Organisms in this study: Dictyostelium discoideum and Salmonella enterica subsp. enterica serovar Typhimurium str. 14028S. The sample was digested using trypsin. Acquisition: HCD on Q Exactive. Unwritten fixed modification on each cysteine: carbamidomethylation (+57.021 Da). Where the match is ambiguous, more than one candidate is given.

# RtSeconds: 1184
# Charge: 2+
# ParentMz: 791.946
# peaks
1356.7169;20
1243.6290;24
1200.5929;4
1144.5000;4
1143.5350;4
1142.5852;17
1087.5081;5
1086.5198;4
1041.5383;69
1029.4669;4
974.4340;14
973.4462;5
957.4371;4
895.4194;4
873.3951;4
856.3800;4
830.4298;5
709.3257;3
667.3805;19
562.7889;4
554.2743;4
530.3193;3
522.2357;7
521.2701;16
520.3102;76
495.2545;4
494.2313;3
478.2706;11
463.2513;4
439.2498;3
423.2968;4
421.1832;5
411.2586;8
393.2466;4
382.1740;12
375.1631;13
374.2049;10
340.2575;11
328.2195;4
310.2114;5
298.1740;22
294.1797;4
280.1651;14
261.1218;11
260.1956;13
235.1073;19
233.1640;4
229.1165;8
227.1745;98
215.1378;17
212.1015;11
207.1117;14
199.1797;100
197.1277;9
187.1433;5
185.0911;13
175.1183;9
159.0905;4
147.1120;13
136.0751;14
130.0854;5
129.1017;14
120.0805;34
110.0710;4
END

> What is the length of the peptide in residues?
It has 13 residues.

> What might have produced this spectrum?
IILTTPNYFPYLK [0.99]

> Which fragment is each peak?
199.1797 = a2 | 227.1745 = b2 | 520.3102 = y4 | 1041.5383 = y8 | 120.0805 = immonium F | 1243.6290 = y10 | 1356.7169 = y11 | 667.3805 = y5 | 215.1378 = internal LT | 1142.5852 = y9 | 521.2701 = y8(2+) | 129.1017 = y1-H2O | 136.0751 = immonium Y | 147.1120 = y1 | 260.1956 = y2 | 375.1631 = internal PNY | 340.2575 = b3 | 261.1218 = internal PY | 212.1015 = internal PN | 374.2049 = internal PYL | 197.1277 = internal LT-H2O | 522.2357 = internal PNYF | 187.1433 = internal LT-CO | 310.2114 = internal ILT-H2O | 130.0854 = y1-NH3 | 423.2968 = b4-H2O | 562.7889 = y9-H2O(2+) | 328.2195 = internal ILT

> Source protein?
DOCK family protein (zizB, Q54CA8, Dictyostelium discoideum), residues 1994 to 2006.

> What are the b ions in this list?
b2 and b3.